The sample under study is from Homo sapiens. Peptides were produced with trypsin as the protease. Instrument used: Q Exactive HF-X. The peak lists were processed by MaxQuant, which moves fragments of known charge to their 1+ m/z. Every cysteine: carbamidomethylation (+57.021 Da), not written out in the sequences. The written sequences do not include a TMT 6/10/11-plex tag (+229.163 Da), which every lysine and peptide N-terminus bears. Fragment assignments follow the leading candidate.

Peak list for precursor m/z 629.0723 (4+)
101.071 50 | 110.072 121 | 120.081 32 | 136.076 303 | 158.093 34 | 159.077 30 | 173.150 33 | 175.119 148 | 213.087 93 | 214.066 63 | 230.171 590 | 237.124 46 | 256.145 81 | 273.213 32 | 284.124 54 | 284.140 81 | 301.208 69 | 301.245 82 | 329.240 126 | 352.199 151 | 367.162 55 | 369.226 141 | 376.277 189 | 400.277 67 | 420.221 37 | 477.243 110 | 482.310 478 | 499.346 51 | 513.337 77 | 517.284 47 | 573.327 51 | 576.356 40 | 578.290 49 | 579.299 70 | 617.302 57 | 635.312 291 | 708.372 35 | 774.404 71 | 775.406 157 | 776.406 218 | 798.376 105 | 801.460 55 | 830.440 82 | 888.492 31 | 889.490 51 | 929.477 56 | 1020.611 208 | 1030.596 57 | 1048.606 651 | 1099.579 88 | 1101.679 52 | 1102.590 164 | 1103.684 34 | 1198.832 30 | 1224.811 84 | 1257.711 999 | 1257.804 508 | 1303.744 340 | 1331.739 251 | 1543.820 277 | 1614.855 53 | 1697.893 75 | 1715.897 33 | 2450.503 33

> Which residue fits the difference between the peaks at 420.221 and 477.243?
Between the peaks lies a gap of 57.022, matching glycine (G), for which the residue mass is 57.021.

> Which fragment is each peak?
175.119 y1 +R, 420.221 y4 +SAS, 477.243 y5 +G, 578.290 y6 +T, 635.312 y7 +G, 798.376 y8 +Y, 301.208 b1 +A, 517.284 b3 +SE, 1048.606 b6 +SSK, 573.327 b7(2+) +P, 1331.739 b8 +W, 1543.820 b10 +PD, 1614.855 b11 +A, 1715.897 b12 +T, 158.093 y1-NH3, 617.302 y7-H2O, 1030.596 b6-H2O, 1697.893 b12-H2O, 273.213 a1, 1020.611 a6, 1303.744 a8, 284.124 int. PDA, 136.076 imm Y, 230.171 tag ion

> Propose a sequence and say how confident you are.
ASESSKPWPDATYGTGSASR
ID confidence: 99%
Next best: n/a

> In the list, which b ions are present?
b1, b3, b6, b7, b8, b10, b11 and b12.

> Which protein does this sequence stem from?
Thyroid hormone receptor-associated protein 3 (THRAP3, Q9Y2W1), residues 216 to 235.

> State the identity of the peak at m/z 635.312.
The peak at m/z 635.312 belongs to y7, i.e. the last 7 residues (GTGSASR), charge 1+.